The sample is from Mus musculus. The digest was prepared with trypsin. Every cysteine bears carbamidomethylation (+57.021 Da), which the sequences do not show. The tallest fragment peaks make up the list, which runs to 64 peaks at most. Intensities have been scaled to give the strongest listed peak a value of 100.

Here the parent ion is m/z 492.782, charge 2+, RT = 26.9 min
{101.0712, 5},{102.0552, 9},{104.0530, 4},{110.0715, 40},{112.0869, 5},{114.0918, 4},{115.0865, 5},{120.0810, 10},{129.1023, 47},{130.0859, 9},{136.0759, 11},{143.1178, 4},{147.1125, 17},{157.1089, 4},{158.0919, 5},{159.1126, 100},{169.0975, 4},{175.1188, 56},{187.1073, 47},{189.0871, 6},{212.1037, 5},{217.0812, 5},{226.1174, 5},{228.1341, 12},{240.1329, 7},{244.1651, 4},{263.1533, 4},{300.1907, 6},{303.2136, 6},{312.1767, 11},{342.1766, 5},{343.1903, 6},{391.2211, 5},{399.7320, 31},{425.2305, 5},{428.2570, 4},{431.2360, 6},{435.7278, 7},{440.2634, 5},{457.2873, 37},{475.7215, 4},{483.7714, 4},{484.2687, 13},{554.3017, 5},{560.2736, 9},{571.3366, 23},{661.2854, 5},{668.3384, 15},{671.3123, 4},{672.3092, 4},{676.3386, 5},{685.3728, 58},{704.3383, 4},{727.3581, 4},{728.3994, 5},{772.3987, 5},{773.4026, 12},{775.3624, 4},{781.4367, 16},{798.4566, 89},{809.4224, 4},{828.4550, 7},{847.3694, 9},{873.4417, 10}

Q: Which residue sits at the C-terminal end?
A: Arginine (R).

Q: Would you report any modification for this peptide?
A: No.

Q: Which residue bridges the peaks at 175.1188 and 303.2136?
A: The match is lysine (K): gap 128.0948, residue mass 128.0950.

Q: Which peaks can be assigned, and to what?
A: 175.1188 = y_1 +R; 303.2136 = y_2 +K; 457.2873 = y_4 +PG; 685.3728 = y_6 +NN; 343.1903 = y_6^2; 798.4566 = y_7 +L; 399.7320 = y_7^2; 187.1073 = b_2 +SV; 300.1907 = b_3 +L; 157.1089 = y_1-H2O; 158.0919 = y_1-NH3; 440.2634 = y_4-NH3; 554.3017 = y_5-NH3; 781.4367 = y_7-NH3; 391.2211 = y_7-NH3^2; 169.0975 = b_2-H2O; 159.1126 = a_2; 484.2687 = parent-NH3^2; 212.1037 = internal NP; 228.1341 = internal LN; 342.1766 = internal LNN; 112.0869 = immonium R-NH3

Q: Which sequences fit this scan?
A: SVLNNPGKR (0.99)

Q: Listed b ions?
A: b2 and b3.

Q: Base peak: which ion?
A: The ion a_2 accounts for m/z 159.1126: the first 2 residues (SV), charge 1+, minus CO.

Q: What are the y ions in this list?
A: y1, y2, y4, y6 and y7.

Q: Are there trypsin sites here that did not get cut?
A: 1, on the C-terminal side of K8.